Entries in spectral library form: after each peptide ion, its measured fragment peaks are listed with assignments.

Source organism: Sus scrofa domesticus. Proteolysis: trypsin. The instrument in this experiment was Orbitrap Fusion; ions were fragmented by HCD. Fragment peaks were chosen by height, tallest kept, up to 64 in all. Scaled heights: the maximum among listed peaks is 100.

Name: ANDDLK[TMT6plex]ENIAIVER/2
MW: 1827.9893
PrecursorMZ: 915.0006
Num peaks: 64
101.7209 8
110.0710 16
138.0546 36
155.1258 7
158.0921 13 a2
168.0650 11
173.1490 10
173.4888 69
173.4984 51
175.1185 83 y1
175.1563 8
176.1594 11
186.0866 7 b2
204.0860 7
230.1697 100 cleaved tag
248.1805 40
272.1714 9
287.1343 8 y2-17
304.1608 10 y2
319.7023 8
376.2753 27
386.2042 8 y3-17
386.2575 8
392.2226 8
399.7191 9
403.2290 11 y3
416.1417 8 b4
516.2612 15
529.3308 12
587.3519 15 y5
599.3621 8
621.8265 11 b9^2
647.8885 19
650.8906 8 y9^2
657.3517 10 b10^2
671.3669 12
707.4347 96 y10^2
714.4349 11 LK[TMT6plex]EN internal
764.9477 34 y11^2
765.4493 39 y11^2 isotope
784.4589 8
814.4745 26 y7
822.4597 11 y12^2
822.9632 16 y12^2 isotope
826.4263 7
858.4857 7 a6
874.4715 9
879.4805 9 y13^2
879.9813 13 y13^2 isotope
882.9774 37
883.4783 51
885.4652 7
886.4788 16 b6
897.5332 7
898.5539 11
905.9927 17 precursor-18^2
931.5356 14
943.5202 24 y8
1015.5209 14 b7
1129.5658 13 b8
1242.6555 8 b9
1300.7764 11 y9
1313.6917 13 b10
1672.8655 9
Conf.: almost certain

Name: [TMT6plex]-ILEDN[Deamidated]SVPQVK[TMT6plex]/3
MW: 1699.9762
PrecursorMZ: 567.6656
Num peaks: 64
110.0711 6
115.0864 6
120.0807 45
159.1126 7
173.4901 11
217.0969 7
226.1183 13
230.1698 62 cleaved tag
248.1804 16
315.2592 6 a1
342.2176 8 y4-17^2
343.2538 12 b1
345.1968 11
350.7306 13 y4^2
365.2382 10
367.1891 6
376.2753 100 y1
393.2332 14
394.1607 6
447.3124 9
456.3381 8 b2
473.2556 6
475.3437 34 y2
482.8152 11
487.3073 12
489.3595 8
505.3178 78
519.7966 12
521.2916 22
546.6617 70
562.8500 5
576.3391 10
585.3820 9 b3
586.3772 9 y3-17
590.8458 6
594.3804 8
603.4012 16 y3
618.4013 52
622.3390 8
647.3932 11
650.3338 42
674.3545 11
674.9083 7
700.4048 13 b4
700.4549 21 y4
704.9066 5
705.4088 6
707.3560 5
717.4698 9
723.3878 6
733.3704 17
740.4255 10
740.9252 22
742.4303 22
751.3808 38
804.5002 8
815.4330 17 b5
870.4543 6
874.4707 5 a6
884.4549 20 b6-18
898.4489 15
902.4643 20 b6
967.4695 39
985.4811 21
Conf.: almost certain